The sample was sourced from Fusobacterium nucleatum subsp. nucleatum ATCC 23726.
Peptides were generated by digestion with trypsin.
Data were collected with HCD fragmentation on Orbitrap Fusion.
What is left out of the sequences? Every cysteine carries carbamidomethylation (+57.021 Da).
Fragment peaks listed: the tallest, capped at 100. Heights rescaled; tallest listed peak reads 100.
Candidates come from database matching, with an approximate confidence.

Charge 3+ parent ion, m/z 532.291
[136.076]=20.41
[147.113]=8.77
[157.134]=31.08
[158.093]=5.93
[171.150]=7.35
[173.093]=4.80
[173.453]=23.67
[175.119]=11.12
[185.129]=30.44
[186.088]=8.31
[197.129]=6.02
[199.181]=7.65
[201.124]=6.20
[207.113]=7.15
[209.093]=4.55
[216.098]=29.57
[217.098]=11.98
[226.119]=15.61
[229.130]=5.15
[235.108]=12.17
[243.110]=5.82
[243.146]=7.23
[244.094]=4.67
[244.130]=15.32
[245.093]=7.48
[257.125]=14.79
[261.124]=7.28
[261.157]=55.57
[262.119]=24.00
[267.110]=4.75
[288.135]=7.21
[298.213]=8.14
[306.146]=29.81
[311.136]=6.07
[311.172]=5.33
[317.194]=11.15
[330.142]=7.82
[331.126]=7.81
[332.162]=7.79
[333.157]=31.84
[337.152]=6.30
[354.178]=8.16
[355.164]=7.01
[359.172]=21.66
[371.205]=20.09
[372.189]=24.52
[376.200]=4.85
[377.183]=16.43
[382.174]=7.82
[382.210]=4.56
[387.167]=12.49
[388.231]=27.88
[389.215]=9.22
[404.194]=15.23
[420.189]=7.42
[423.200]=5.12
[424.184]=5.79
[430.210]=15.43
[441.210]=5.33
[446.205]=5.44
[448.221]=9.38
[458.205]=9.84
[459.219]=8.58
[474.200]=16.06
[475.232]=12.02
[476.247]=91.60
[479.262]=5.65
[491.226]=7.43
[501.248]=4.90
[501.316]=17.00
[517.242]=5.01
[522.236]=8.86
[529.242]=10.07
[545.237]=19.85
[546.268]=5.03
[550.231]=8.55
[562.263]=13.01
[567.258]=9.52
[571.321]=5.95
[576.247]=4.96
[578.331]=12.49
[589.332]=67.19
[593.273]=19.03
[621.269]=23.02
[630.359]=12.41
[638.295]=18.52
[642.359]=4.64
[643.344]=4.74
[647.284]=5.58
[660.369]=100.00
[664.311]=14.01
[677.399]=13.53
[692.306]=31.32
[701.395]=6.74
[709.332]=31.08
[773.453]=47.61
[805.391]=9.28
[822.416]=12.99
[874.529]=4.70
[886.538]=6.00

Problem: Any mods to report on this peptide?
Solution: The answer is no.

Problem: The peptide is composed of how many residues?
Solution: Length: 15 residues.

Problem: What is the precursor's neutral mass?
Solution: Taking the proton mass 1.00728 off the m/z and then multiplying by 3 gives 1593.851 Da.

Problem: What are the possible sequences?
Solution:
1. FNAAYAAILALSQNK | near certain

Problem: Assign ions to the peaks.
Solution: 660.37 is y6, 476.25 is y4, 589.33 is y5, 261.16 is y2, 773.45 is y7, 333.16 is b3, 692.31 is b7-NH3, 157.13 is int(AI-CO), 709.33 is b7, 185.13 is int(AI), 306.15 is int(AAY), 216.10 is int(SQ), 372.19 is y3-NH3, 262.12 is b2, 621.27 is b6-NH3, 136.08 is imm(Y), 371.21 is y3-H2O, 638.30 is b6, 377.18 is int(AAYA), 244.13 is y2-NH3, 404.19 is b4, 257.13 is int(NAA), 822.42 is b8, 387.17 is b4-NH3, 235.11 is int(AY), 567.26 is b5, 805.39 is b8-NH3, 389.22 is y3, 147.11 is y1, 459.22 is y4-NH3, 550.23 is b5-NH3, 186.09 is int(NA), 298.21 is int(AIL), 330.14 is int(SQN), 245.09 is b2-NH3, 420.19 is int(NAAY), 243.15 is y2-H2O, 207.11 is int(AY-CO), 201.12 is int(LS), 886.54 is y8, 571.32 is y5-H2O, 158.09 is int(NA-CO), 243.11 is int(QN), 376.20 is a4, 643.34 is y6-NH3, 642.36 is y6-H2O